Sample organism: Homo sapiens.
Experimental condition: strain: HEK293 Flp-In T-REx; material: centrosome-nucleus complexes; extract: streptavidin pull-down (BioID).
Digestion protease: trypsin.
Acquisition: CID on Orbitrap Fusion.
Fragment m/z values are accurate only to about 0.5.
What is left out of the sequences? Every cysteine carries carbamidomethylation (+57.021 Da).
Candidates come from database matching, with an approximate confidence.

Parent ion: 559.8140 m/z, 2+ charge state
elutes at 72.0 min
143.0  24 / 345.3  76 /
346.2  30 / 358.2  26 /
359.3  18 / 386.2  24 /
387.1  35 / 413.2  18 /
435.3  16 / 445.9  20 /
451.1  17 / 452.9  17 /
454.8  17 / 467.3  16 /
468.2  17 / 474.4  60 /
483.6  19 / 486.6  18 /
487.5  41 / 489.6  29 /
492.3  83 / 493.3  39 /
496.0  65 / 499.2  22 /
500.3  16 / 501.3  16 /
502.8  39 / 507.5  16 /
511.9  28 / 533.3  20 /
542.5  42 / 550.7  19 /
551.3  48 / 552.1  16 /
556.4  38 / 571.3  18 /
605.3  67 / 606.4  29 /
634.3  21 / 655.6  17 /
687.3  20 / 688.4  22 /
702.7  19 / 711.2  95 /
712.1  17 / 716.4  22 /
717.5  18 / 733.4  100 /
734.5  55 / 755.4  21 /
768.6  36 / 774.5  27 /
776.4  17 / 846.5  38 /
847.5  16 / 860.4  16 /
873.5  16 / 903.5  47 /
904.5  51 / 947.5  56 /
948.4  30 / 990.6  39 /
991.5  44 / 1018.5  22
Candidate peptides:
  GASGLQIFPTK (confidence 0.99)
Modifications: none
Chemical formula: C51H83N13O15
Precursor error: +0.3 ppm
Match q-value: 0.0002
Protein: Nuclear pore complex protein Nup214 (NUP214, P35658)
Residues: 55-65
Termini: one end was not made by the enzyme
Order not fixed by the main ion series: G1-A2, P9-K11
Annotation: [(733.4, "y6"), (492.3, "y4"), (345.3, "y3"), (605.3, "y5"), (496.0, "y9 2+"), (734.5, "y6 M+1"), (903.5, "y8"), (990.6, "y9"), (846.5, "y7"), (606.4, "y5 M+1"), (774.5, "b8"), (386.2, "b5"), (716.4, "y6-NH3"), (847.5, "y7 M+1")]